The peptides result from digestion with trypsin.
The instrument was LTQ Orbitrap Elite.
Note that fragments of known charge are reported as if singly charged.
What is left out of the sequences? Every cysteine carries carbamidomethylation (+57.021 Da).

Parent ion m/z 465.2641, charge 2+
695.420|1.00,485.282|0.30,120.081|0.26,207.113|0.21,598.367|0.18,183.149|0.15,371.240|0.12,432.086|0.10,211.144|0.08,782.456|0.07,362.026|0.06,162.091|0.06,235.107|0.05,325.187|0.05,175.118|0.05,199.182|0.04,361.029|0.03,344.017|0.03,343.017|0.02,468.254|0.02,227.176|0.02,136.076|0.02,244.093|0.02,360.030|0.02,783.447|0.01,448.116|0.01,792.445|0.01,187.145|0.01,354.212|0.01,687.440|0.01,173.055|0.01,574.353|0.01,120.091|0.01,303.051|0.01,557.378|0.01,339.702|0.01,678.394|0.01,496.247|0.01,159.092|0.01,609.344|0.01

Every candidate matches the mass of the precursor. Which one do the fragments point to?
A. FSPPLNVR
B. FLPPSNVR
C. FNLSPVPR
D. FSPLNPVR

Candidate D: FSPLNPVR.

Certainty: 99%
Peak assignments: 695.420 y(6) | 485.282 y(4) | 120.081 imm F | 207.113 a(2) | 598.367 y(5) | 183.149 internal-PL-CO | 371.240 y(3) | 211.144 internal-PL | 782.456 y(7) | 235.107 b(2) | 325.187 internal-PLN | 175.118 y(1) | 468.254 y(4)-NH3 | 354.212 y(3)-NH3 | 339.702 y(6)-NH3^2 | 678.394 y(6)-NH3